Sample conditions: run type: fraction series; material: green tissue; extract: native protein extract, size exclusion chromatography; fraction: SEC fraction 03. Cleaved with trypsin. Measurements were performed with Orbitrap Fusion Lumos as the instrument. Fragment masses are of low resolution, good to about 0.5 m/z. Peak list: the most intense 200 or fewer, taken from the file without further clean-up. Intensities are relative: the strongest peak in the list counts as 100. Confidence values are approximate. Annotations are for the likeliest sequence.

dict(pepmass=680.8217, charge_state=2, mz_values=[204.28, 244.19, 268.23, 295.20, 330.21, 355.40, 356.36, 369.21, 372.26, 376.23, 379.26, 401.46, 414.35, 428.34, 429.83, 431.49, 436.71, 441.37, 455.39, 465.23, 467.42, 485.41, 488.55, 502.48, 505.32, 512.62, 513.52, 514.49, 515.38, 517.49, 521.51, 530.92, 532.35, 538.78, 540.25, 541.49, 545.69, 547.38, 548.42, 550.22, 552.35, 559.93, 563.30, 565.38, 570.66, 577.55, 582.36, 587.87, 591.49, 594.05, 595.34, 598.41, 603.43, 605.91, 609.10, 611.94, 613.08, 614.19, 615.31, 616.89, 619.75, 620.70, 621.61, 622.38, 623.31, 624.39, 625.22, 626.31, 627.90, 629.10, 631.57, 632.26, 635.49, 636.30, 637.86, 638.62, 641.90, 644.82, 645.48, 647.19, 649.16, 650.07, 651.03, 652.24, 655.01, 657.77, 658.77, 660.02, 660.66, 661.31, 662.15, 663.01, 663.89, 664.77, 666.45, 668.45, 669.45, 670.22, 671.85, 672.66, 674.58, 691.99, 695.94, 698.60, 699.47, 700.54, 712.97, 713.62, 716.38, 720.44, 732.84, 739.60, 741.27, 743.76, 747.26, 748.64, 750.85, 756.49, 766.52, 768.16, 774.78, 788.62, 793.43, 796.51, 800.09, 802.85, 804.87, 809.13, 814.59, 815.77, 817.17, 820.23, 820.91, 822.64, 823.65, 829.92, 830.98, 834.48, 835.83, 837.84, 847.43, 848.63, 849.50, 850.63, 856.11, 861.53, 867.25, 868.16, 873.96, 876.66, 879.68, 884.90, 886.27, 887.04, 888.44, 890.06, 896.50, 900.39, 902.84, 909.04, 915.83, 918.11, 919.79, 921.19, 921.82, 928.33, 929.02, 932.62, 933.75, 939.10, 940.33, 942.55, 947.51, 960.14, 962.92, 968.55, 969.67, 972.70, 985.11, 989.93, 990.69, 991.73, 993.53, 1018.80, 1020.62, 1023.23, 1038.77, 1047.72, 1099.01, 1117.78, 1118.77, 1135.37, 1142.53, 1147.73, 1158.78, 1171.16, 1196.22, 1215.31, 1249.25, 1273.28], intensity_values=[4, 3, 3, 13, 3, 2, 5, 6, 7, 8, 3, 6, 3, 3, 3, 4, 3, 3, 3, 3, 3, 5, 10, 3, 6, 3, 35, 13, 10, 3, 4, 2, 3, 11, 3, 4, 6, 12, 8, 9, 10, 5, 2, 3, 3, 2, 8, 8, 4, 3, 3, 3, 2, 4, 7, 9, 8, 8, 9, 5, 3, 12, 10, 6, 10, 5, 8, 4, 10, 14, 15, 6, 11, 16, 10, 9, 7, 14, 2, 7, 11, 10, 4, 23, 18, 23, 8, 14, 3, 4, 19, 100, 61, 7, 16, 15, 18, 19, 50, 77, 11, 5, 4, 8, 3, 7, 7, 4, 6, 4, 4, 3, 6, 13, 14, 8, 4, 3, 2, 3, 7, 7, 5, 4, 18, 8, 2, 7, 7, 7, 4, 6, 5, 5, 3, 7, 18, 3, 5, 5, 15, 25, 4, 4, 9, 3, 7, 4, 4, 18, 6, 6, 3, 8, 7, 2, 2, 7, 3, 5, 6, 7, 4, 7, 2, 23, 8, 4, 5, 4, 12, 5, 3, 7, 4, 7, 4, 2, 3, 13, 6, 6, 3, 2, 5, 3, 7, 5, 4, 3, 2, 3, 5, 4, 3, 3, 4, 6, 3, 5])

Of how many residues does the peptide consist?
It has 11 residues.

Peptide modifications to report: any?
Nope.

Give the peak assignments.
547.38 = y4, 747.26 = y6 +SI, 614.19 = b5, 671.85 = prec-H2O++, 672.66 = prec-NH3++

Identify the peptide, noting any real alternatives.
NEQLESIDEQR
Confidence in the match: 99%

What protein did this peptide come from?
DUF4408 domain-containing protein (SELMODRAFT_446063, D8SNF1), residues 252 to 262.

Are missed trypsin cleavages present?
None were missed.

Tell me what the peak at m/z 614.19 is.
The ion observed at m/z 614.19 is b5. It represents the first 5 residues (NEQLE), charge 1+.

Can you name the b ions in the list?
b5.